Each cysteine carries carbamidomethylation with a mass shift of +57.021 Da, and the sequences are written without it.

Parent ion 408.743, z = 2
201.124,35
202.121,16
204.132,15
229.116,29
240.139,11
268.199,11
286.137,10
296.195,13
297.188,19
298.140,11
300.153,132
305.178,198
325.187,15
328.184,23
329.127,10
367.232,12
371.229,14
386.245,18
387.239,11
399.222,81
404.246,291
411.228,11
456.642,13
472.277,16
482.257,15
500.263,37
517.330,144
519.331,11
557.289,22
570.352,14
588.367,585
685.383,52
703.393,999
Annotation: y2 at 204.132, y3 at 305.178, y4 at 404.246, y5 at 517.330, y6 at 588.367, y7 at 703.393, b2 at 229.116, b3 at 300.153, y6-H2O at 570.352, y7-H2O at 685.383, a2 at 201.124, int. IVTG at 371.229, int. DAIV at 399.222
Best match: IDAIVTGK (very high)
Elemental formula: C36H65N9O12 | Matched intensity: 90% | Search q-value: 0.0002 | From protein: Minor tail protein (29, Q9B092) | Protein positions: 432-439 | Observed mass: 815.471 Da | Order taken from the database: G7-K8

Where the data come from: The material is from Mycobacterium phage Bxb1. Conditions of this sample: material: purified phage particles; extract: SDS lysate, S-trap tryptic digest. Proteolysis: trypsin. Source instrument: timsTOF Pro 2.